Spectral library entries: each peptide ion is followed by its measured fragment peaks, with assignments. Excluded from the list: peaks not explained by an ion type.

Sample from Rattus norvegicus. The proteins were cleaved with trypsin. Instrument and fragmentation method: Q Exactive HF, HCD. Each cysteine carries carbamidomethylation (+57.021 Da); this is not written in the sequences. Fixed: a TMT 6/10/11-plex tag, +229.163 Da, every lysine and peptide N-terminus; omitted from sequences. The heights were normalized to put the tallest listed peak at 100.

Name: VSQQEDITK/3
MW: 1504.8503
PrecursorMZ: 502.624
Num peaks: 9
101.071 9 Q immonium
102.055 8 E immonium
230.170 45 whole tag
376.276 100 y1
408.738 20 y5-H2O^2
472.768 51 y6-H2O^2
477.324 26 y2
544.330 9 b3
916.458 8 b6
Probability correct: 0.98

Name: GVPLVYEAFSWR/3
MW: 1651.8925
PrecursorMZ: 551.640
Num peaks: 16
102.056 11 E immonium
120.081 21 F immonium
136.076 100 Y immonium
175.119 69 y1
230.170 16 whole tag
265.119 14 int YE-CO
293.113 15 int YE
386.260 44 b2
448.232 15 y3
568.400 11 a4
595.300 20 y4
596.397 70 b4
666.337 38 y5
695.466 47 b5
795.378 22 y6
958.444 25 y7
Probability correct: 0.99

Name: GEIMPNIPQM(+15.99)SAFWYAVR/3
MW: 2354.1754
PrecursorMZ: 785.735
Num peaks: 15
120.081 17 F immonium
175.119 27 y1
230.171 27 whole tag
416.235 16 b2
529.319 41 b3
660.361 100 b4
686.329 24 y11^2
694.367 16 y5
841.436 20 y6
871.456 96 b6
956.546 24 a7
984.540 45 b7
999.506 22 y8
1307.657 42 y11-CH4SO
1371.654 22 y11
Probability correct: 0.99

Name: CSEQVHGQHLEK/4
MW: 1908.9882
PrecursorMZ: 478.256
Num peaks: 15
101.072 14 Q immonium
102.056 11 E immonium
110.072 100 H immonium
230.170 25 whole tag
251.151 10 int HL
376.276 43 y1
470.781 14 y6^2
505.319 51 y2
539.307 16 y7^2
578.276 21 b8^2
606.277 19 b3
618.406 14 y3
646.809 10 b9^2
734.339 22 b4
833.400 11 b5
Probability correct: 0.98